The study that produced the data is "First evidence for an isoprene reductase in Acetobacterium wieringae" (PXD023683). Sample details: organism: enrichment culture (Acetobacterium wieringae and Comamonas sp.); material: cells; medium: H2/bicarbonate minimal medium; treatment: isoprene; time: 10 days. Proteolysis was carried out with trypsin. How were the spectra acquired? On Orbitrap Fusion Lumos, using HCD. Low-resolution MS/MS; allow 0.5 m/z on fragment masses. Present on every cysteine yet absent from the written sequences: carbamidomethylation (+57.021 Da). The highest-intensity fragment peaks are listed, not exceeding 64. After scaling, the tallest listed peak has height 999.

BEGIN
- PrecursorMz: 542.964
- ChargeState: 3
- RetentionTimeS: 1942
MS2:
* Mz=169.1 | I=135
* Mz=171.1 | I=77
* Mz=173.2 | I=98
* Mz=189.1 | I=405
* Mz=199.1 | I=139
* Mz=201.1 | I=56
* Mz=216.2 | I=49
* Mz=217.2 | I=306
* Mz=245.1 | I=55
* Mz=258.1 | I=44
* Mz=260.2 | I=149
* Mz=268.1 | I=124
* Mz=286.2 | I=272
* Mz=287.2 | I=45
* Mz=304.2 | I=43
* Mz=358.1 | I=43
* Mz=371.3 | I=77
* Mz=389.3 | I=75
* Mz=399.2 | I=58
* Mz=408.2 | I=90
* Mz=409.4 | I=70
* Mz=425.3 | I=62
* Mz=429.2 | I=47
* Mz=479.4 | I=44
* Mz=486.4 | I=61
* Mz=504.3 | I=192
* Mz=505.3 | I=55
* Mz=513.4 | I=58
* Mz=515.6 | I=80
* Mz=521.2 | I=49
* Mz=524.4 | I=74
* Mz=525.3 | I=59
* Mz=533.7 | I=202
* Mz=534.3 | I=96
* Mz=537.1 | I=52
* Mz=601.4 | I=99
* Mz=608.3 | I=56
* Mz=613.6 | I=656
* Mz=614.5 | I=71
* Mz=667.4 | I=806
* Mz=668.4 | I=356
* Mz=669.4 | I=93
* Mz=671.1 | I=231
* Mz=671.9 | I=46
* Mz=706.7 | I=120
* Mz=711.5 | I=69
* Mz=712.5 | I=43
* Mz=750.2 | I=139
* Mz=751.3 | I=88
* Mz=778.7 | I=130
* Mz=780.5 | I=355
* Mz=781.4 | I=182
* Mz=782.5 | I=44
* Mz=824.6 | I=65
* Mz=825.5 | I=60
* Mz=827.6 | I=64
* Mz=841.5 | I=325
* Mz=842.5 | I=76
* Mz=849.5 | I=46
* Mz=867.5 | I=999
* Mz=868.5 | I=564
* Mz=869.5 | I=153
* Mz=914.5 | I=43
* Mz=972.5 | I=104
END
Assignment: AGSADPVAIRDALAATK
Chance of being right: 90%
Theoretical neutral mass: 1625.8737 Da
Intensity explained: 15%
Annotation: 216.2 -> b3; 486.4 -> y5-NH3; 515.6 -> y10++; 613.6 -> y12++; 671.1 -> y13++; 706.7 -> y14++; 750.2 -> y15++; 778.7 -> y16++